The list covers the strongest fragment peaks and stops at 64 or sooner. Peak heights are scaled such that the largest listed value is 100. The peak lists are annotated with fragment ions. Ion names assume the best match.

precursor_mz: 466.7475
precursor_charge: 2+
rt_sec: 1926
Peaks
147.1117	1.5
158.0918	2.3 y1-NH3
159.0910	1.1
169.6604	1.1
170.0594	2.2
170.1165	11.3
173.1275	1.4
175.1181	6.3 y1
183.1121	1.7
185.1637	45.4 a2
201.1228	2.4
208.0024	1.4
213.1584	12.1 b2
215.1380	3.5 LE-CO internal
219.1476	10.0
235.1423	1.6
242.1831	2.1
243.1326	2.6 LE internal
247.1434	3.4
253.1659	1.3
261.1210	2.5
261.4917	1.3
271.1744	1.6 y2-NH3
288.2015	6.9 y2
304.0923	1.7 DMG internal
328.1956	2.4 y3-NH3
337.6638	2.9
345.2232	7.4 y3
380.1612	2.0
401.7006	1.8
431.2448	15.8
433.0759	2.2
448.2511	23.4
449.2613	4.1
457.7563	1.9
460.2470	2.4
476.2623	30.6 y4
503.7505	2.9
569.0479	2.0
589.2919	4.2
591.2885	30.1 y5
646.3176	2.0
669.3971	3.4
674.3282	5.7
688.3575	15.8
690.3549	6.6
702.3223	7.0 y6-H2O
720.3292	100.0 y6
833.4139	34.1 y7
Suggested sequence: VLEDMGLR
P(correct): 99%
Mods: none
Theoretical neutral mass: 931.4797 Da
Precursor error: +0.8 ppm
Bonds covered: 7 of 7
Measured neutral mass: 931.480 Da
Order not fixed by the main ion series: none

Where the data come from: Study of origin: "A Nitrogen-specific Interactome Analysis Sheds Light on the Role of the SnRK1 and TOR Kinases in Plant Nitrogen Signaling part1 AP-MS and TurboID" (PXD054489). Sample: Arabidopsis thaliana. Peptides were produced with trypsin as the protease. What were the spectra measured on? Q Exactive.